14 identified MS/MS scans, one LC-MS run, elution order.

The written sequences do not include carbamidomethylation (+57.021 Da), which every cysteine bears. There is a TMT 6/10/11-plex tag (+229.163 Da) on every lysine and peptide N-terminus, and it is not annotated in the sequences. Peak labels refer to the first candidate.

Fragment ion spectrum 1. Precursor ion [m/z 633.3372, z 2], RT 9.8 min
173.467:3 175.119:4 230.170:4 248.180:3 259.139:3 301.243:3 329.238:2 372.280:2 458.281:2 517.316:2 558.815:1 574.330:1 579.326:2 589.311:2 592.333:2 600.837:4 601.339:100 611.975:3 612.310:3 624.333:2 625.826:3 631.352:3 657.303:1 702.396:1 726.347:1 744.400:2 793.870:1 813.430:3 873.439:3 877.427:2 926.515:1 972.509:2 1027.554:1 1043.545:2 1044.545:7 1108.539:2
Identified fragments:
mz,ion
175.119,y1
574.330,y5
329.238,b1
458.281,b2
877.427,b6
259.139,y2-NH3
744.400,y7-CH4SO
873.439,y8-CH4SO
813.430,b6-CH4SO
926.515,b7-CH4SO
972.509,b7-H2O
1027.554,b8-CH4SO
301.243,a1
601.339,precursor-CH4SO++
624.333,precursor-H2O++
230.170,cleaved tag
Shortlist:
1) VESM[Oxidation]GQITR: good, 90%

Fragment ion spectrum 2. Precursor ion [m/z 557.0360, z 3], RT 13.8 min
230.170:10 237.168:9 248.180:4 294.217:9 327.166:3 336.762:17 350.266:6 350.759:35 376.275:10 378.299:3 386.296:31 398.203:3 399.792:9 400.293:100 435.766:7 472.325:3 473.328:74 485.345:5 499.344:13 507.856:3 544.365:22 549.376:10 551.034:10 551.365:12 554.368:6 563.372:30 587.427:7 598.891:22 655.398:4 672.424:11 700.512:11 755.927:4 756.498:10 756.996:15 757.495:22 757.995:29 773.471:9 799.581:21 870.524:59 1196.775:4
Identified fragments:
mz,ion
376.275,y1
473.328,y2
237.168,y2++
544.365,y3
672.424,y4
773.471,y5
870.524,y6
435.766,y6++
587.427,b1
294.217,b1++
700.512,b2
350.759,b2++
799.581,b3
400.293,b3++
499.344,b5++
563.372,b6++
1196.775,b7
598.891,b7++
655.398,y4-NH3
554.368,b6-H2O++
551.034,precursor-H2O+++
551.365,precursor-NH3+++
327.166,int PTQ
398.203,int PTQA
230.170,cleaved tag
Shortlist:
1) KIVPTQAPK: firm, 99%

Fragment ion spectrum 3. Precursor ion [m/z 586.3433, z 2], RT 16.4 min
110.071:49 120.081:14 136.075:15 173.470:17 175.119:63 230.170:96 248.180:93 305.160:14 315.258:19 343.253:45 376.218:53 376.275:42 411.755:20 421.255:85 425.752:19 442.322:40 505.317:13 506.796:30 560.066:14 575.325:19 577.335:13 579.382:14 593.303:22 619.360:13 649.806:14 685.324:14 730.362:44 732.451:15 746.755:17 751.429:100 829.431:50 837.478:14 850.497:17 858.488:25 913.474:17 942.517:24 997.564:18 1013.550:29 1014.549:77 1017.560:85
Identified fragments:
mz,ion
175.119,y1
421.255,y3
593.303,y5
730.362,y6
829.431,y7
343.253,b1
442.322,b2
579.382,b3
751.429,b5
376.218,b5++
850.497,b6
425.752,b6++
997.564,b7
305.160,y2-NH3
315.258,a1
577.335,precursor-H2O++
110.071,immonium H
120.081,immonium F
230.170,cleaved tag
Shortlist:
1) LVHGDVFR: firm, 99%

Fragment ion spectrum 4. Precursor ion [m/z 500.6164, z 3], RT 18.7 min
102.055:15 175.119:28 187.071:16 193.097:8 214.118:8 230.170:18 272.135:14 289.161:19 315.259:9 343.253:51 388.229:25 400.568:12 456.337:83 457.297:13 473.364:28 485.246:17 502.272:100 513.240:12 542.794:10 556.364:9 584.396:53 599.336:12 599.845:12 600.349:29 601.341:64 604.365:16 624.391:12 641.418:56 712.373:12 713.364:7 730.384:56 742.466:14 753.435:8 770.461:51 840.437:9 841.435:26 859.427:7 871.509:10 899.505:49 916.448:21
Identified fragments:
mz,ion
175.119,y1
289.161,y2
388.229,y3
502.272,y4
601.341,y5
730.384,y6
859.427,y7
916.448,y8
343.253,b1
456.337,b2
584.396,b3
641.418,b4
770.461,b5
899.505,b6
272.135,y2-NH3
485.246,y4-NH3
712.373,y6-H2O
624.391,b4-NH3
753.435,b5-NH3
315.259,a1
742.466,a5
871.509,a6
187.071,int GE
214.118,int VN
102.055,immonium E
230.170,cleaved tag
Shortlist:
1) LLQGEEVNVNR: firm, 99%

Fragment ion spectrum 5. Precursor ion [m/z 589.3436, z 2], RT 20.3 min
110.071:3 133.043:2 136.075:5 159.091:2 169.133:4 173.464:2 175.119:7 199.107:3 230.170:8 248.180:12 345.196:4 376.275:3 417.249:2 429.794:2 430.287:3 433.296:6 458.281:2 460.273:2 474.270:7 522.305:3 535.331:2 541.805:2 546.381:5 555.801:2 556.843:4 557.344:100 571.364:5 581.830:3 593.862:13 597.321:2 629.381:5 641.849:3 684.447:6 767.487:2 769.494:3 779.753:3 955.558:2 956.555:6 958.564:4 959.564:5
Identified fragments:
mz,ion
175.119,y1
417.249,y7++
345.196,b1
458.281,b2
571.364,b3
684.447,b4
769.494,y7-CH4SO
767.487,b5-CH4SO
430.287,a2
557.344,precursor-CH4SO++
230.170,cleaved tag
Shortlist:
1) DILLM[Oxidation]TAR: good, 90%

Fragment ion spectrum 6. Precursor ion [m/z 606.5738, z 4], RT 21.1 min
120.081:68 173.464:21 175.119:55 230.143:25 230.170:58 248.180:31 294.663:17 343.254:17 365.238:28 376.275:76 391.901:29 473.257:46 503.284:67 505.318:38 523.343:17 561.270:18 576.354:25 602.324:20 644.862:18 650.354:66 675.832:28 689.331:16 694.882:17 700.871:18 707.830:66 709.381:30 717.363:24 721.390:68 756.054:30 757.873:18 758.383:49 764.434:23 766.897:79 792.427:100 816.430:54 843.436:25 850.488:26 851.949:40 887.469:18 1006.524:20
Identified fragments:
mz,ion
175.119,y1
230.143,y4++
294.663,y5++
717.363,y6
816.430,y7
391.901,y8+++
644.862,y9++
709.381,y10++
473.257,y10+++
766.897,y11++
851.949,y13++
887.469,y14++
343.254,b1
503.284,b2
650.354,b3
721.390,b4
792.427,b5
1006.524,b7
700.871,y10-NH3++
758.383,y11-NH3++
843.436,y13-NH3++
764.434,a5
120.081,immonium F
230.170,cleaved tag
Shortlist:
1) LCFAAVDEDKVEEAGRR: firm, 99%

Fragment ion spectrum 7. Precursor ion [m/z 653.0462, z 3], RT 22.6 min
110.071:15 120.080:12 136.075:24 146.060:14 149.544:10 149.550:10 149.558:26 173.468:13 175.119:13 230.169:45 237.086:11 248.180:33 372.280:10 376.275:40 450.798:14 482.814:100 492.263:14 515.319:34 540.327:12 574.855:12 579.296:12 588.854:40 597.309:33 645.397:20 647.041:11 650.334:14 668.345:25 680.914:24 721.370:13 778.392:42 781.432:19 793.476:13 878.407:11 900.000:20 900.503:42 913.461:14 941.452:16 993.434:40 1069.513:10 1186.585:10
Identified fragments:
mz,ion
175.119,y1
597.309,y6
668.345,y7
781.432,y8
1186.585,y11
650.334,y12++
450.798,b4++
515.319,b5++
588.854,b6++
645.397,b7++
680.914,b8++
647.041,precursor-H2O+++
120.080,immonium F
230.169,cleaved tag
Shortlist:
1) KAIEEFIAPNGPGR: firm, 99%

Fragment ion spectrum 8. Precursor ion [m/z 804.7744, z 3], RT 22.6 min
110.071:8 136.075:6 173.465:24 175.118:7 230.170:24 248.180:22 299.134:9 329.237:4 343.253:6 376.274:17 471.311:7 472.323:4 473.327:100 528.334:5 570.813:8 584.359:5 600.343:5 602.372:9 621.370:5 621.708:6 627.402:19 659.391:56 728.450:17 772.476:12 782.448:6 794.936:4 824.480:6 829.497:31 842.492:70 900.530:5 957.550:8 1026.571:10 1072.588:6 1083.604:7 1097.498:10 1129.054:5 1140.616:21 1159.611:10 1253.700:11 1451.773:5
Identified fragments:
mz,ion
376.274,y1
473.327,y2
602.372,y3
659.391,y4
772.476,y5
829.497,y6
900.530,y7
957.550,y8
1072.588,y9
1159.611,y10
343.253,b1
471.311,b2
528.334,b3
627.402,b4
728.450,b5
842.492,b6
1026.571,b8
1083.604,b9
1140.616,b10
1253.700,b11
584.359,y3-H2O
824.480,b6-H2O
299.134,int NPS
230.170,cleaved tag
Shortlist:
1) LQGVTNPSGGLSDGAGLGEPK: firm, 99%

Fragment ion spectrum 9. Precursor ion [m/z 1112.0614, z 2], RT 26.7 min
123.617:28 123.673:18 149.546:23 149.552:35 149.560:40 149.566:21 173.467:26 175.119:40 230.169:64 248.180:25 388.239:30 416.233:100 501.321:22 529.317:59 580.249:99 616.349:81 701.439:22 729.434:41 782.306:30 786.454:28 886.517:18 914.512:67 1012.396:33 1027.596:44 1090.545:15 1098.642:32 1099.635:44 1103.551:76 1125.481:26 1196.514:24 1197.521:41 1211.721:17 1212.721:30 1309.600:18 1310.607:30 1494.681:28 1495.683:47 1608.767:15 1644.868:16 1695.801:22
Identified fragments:
mz,ion
175.119,y1
580.249,y5
782.306,y7
1012.396,y9
1125.481,y10
1196.514,y11
1309.600,y12
1494.681,y14
416.233,b2
529.317,b3
616.349,b4
729.434,b5
786.454,b6
914.512,b7
1027.596,b8
1098.642,b9
1211.721,b10
388.239,a2
501.321,a3
701.439,a5
886.517,a7
1103.551,precursor-NH3++
230.169,cleaved tag
1495.683,y14 isotope
Shortlist:
1) GEISLGQLALTESDCSSAR: firm, 99%

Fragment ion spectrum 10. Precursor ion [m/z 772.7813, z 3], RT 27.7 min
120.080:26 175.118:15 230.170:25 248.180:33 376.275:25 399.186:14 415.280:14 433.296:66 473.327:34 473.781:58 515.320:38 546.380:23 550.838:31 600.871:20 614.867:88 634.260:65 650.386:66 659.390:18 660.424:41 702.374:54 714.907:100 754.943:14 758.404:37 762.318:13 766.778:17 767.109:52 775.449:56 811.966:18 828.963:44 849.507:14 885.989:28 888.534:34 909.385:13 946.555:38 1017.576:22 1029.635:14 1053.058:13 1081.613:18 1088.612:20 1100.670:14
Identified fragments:
mz,ion
376.275,y1
433.296,y2
546.380,y3
660.424,y4
775.449,y5
888.534,y6
1017.576,y7
1088.612,y8
415.280,b3++
1029.635,b5
515.320,b5++
1100.670,b6
550.838,b6++
614.867,b7++
650.386,b8++
714.907,b9++
828.963,b11++
885.989,b12++
766.778,precursor-H2O+++
767.109,precursor-NH3+++
230.170,cleaved tag
Shortlist:
1) KLEAEAQAELDNLGK: firm, 99%

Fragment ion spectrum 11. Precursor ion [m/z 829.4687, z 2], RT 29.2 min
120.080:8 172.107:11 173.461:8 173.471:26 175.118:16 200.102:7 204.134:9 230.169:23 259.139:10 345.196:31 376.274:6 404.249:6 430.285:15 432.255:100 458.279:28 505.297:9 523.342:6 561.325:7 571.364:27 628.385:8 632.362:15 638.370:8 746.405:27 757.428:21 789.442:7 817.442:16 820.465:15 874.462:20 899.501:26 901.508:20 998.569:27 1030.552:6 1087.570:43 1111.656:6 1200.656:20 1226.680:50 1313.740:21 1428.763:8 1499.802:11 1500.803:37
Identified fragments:
mz,ion
175.118,y1
432.255,y4
901.508,y9
1030.552,y10
1087.570,y11
1200.656,y12
1313.740,y13
345.196,b1
458.279,b2
571.364,b3
628.385,b4
757.428,b5
899.501,b7
998.569,b8
1111.656,b9
1226.680,b10
259.139,y2-NH3
430.285,a2
820.465,precursor-H2O++
230.169,cleaved tag
Shortlist:
1) DLLGEAAVIDGVTR: firm, 99%

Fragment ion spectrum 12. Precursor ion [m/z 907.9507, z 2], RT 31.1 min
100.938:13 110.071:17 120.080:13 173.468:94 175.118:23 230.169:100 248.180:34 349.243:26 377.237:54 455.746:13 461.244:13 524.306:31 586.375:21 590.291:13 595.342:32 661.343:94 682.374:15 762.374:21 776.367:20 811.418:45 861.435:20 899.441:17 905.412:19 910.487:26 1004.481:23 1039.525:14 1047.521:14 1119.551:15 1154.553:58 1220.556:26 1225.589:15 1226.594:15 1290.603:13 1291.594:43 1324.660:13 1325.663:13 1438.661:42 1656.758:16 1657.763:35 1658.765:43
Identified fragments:
mz,ion
175.118,y1
661.343,y6
776.367,y7
905.412,y8
1004.481,y9
1220.556,y11
1291.594,y12
1438.661,y13
377.237,b1
524.306,b2
595.342,b3
682.374,b4
811.418,b5
910.487,b6
1039.525,b7
1154.553,b8
1225.589,b9
1324.660,b10
349.243,a1
899.441,precursor-NH3++
120.080,immonium F
230.169,cleaved tag
1226.594,b9 isotope
1325.663,b10 isotope
Shortlist:
1) FFASEVEDAVCVGR: firm, 99%

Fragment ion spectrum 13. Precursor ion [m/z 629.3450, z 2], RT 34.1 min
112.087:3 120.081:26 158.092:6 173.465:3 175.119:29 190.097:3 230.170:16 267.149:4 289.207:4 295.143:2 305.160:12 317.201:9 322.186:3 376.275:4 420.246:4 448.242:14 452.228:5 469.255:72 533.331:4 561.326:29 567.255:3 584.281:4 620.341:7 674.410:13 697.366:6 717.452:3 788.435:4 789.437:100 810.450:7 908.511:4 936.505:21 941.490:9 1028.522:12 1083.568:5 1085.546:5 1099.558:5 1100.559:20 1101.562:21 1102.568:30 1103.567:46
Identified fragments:
mz,ion
175.119,y1
322.186,y2
469.255,y3
584.281,y4
697.366,y5
810.450,y6
941.490,y7
317.201,b1
448.242,b2
561.326,b3
674.410,b4
789.437,b5
936.505,b6
1083.568,b7
158.092,y1-NH3
305.160,y2-NH3
452.228,y3-NH3
567.255,y4-NH3
289.207,a1
420.246,a2
533.331,a3
908.511,a6
620.341,precursor-H2O++
267.149,int FF-CO
295.143,int FF
112.087,immonium R-NH3
120.081,immonium F
230.170,cleaved tag
Shortlist:
1) SMLIDFFR: firm, 99%

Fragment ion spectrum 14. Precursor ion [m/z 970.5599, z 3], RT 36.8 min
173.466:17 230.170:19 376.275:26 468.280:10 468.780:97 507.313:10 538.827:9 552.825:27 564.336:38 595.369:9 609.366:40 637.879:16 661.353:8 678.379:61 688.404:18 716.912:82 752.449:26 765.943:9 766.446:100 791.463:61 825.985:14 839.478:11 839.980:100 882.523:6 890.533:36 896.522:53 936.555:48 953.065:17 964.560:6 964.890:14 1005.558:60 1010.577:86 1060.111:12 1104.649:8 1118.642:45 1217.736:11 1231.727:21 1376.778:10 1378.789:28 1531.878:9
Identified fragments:
mz,ion
376.275,y1
507.313,y2
564.336,y3
678.379,y4
791.463,y5
890.533,y6
1005.558,y7
1118.642,y8
1231.727,y9
1378.789,y10
936.555,b4
468.780,b4++
1104.649,b6
552.825,b6++
1217.736,b7
609.366,b7++
637.879,b8++
688.404,b9++
716.912,b10++
1531.878,b11
766.446,b11++
839.980,b12++
896.522,b13++
953.065,b14++
1010.577,b15++
1060.111,b16++
661.353,y4-NH3
964.560,precursor-H2O+++
964.890,precursor-NH3+++
230.170,cleaved tag
Shortlist:
1) SFKDPAIGTGVFLLDVLNGMK: firm, 99%

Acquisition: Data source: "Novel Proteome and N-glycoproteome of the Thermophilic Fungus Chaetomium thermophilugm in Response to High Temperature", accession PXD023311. Material from Thermochaetoides thermophila was analysed. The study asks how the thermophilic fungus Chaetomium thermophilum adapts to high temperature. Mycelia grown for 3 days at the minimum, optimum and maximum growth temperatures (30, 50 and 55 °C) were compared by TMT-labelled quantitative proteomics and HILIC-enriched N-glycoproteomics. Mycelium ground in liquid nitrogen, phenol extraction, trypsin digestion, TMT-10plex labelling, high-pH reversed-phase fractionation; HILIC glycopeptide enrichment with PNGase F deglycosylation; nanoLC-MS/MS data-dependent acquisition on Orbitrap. Recorded for this sample: strain: CGMCC 3.17990; material: mycelium; medium: CCM medium; time: 3 days growth; temperature: 30, 50 and 55 °C mixed in one TMT set; fraction: 13. The proteins had been digested by trypsin. Data were collected with HCD fragmentation on Q Exactive Plus.